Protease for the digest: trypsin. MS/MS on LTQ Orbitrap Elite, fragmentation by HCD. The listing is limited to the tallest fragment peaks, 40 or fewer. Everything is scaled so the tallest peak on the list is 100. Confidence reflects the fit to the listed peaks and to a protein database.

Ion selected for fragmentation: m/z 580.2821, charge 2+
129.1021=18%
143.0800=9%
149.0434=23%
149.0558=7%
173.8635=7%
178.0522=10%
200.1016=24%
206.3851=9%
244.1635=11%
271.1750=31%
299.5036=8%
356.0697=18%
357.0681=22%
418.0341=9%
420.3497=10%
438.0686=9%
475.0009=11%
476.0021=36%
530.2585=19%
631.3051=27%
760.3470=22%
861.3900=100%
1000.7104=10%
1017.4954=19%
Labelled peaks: [(530.26, "y4"), (631.31, "y5"), (760.35, "y6"), (861.39, "y7"), (1017.50, "y9"), (143.08, "b2"), (200.10, "b3")]
Leading candidate: AAGVTETPEER
How sure: confident
Chemical formula: C47H78N14O20
Mass error: -1.8 ppm
Share of listed intensity explained: 47%
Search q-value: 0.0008
Observed mass: 1158.550 Da
Residues the ladder does not order: P8-R11